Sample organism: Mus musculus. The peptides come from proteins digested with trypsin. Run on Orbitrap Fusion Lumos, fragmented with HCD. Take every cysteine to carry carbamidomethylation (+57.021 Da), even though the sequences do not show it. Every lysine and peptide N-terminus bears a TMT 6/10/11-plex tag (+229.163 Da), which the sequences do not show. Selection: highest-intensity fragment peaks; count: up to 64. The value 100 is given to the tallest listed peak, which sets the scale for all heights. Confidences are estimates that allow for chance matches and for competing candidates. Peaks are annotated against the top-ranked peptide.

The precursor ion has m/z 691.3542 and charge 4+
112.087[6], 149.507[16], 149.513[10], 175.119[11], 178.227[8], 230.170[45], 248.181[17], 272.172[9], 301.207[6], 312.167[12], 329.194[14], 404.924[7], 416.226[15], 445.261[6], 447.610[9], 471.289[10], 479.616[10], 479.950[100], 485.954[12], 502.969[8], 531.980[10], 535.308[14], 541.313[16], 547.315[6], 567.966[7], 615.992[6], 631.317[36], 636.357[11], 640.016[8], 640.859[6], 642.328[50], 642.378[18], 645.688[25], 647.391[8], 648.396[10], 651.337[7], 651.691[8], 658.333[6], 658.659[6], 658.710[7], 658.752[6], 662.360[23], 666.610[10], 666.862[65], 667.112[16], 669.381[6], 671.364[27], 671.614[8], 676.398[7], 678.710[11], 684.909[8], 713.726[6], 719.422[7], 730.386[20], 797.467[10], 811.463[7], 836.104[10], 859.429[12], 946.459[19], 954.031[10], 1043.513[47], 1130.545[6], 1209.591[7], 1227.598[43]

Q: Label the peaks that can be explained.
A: 175.119 = y1 +R, 329.194 = y3 +PG, 416.226 = y4 +S, 631.317 = y6 +SQ, 730.386 = y7 +V, 859.429 = y8 +E, 946.459 = y9 +S, 1043.513 = y10 +P, 1130.545 = y11 +S, 1227.598 = y12 +P, 445.261 = b2 +QS, 684.909 = b8(2+), 312.167 = y3-NH3, 1209.591 = y12-H2O, 676.398 = b8-NH3(2+), 719.422 = b9-H3PO4(2+), 811.463 = b11-H3PO4(2+), 666.862 = p-H3PO4(4+), 112.087 = Imm-R-NH3, 230.170 = whole tag, 667.112 = p-H3PO4(4+)+i

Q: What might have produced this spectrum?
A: QSRPANKQS[Phospho]PSPSEVSQSPGR, 99%

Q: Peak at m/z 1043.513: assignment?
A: The peak at m/z 1043.513 is the ion y10, which here means the last 10 residues (PSEVSQSPGR), charge 1+.

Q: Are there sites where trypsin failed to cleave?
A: 1 missed, following K7.